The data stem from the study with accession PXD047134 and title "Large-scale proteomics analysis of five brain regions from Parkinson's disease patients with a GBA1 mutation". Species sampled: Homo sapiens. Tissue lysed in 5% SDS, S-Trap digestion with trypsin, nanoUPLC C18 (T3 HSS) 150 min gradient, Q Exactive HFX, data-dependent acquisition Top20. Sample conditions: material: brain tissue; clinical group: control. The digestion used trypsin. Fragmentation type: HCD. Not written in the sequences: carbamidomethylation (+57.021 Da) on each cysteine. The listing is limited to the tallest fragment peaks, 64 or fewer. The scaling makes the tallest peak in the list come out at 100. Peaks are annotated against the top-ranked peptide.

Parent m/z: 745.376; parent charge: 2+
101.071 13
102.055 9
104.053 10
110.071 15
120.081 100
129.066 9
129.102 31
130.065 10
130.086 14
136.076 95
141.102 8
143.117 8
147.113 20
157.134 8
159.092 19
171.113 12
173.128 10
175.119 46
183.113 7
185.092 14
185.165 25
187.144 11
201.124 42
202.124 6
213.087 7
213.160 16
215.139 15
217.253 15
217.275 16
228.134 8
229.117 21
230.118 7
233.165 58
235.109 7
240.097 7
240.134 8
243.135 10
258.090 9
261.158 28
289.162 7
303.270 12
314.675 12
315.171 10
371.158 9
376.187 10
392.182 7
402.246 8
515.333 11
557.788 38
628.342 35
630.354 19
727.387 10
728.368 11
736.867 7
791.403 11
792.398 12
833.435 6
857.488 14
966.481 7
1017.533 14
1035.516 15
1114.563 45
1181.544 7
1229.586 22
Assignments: {"imm F": 120.08, "y1": 175.12, "a2": 233.17, "b2": 261.16, "y2": 289.16, "b3": 376.19, "y3": 402.25, "y4": 515.33, "y9++": 557.79, "y5": 630.35, "p-NH3++": 736.87, "y7": 857.49, "y8": 1017.53, "y9": 1114.56, "y10": 1229.59}
Ranked matches: {"FLDPCNLDLINR": 0.99}
PTMs: only the fixed ones | Calculated monoisotopic mass: 1488.7395 Da | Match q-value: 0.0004 | Protein match: Choline transporter-like protein 1 (SLC44A1, Q8WWI5) | Organism: Homo sapiens | Residues whose order the peaks leave open: F1-L2, N6-L7